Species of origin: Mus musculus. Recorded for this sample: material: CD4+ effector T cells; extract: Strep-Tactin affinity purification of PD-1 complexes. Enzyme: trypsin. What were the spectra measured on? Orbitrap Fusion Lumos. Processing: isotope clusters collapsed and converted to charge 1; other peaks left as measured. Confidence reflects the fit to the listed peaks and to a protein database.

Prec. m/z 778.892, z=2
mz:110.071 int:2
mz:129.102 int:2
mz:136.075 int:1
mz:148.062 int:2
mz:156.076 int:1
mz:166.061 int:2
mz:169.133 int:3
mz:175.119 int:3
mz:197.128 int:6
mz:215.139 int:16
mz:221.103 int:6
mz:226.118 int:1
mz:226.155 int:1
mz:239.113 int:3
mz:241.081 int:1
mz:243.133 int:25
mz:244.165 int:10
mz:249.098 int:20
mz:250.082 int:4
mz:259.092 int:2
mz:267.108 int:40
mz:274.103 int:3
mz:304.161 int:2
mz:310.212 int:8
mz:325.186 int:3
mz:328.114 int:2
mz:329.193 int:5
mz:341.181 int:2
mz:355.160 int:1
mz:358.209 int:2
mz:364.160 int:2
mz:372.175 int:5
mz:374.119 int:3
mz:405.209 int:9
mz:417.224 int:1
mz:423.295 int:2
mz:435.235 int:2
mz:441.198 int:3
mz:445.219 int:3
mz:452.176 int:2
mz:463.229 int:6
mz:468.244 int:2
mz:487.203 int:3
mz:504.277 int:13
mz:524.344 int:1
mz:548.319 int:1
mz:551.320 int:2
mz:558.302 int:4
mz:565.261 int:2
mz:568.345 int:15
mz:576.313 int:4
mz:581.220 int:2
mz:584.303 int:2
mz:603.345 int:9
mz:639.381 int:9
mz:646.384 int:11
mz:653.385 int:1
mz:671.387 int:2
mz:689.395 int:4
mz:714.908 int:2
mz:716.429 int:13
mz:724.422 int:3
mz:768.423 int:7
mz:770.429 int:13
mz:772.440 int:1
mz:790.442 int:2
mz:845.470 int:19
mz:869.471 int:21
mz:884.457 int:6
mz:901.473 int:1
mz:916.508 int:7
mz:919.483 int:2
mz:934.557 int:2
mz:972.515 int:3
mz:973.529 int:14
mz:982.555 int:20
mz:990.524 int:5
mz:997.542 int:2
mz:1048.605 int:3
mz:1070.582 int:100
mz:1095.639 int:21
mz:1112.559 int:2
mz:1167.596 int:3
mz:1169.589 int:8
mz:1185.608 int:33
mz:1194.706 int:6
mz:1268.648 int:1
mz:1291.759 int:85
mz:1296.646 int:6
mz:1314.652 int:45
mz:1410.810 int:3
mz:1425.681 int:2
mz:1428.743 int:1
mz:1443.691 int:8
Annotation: y1 = 175.12 | a2 = 215.14 | PGA internal = 226.12 | EE-H2O internal = 241.08 | b2 = 243.13 | EE internal = 259.09 | y2 = 304.16 | PGAE internal = 355.16 | b3 = 372.18 | EES(fo) internal = 374.12 | y3 = 405.21 | PGAEL internal = 468.24 | b4 = 487.20 | y4 = 504.28 | y11-H2O 2+ = 584.30 | y5 = 603.35 | y6 = 716.43 | y7 = 845.47 | y8 = 916.51 | y9 = 973.53 | y10 = 1070.58 | y11-H2O = 1167.60 | y11 = 1185.61 | y12-H2O = 1296.65 | y12 = 1314.65 | y13-H2O = 1425.68 | y13 = 1443.69
Suggested sequence: IEES(fo)PGAELVVTER
Chance of being right: 90%
Chemical formula: C66H109N17O26 | Share of listed intensity explained: 45% | Protein: Programmed cell death protein 1 (Pdcd1, Q02242) | Residues: 134-147 | Taxon: Mus musculus | Residues whose order the peaks leave open: none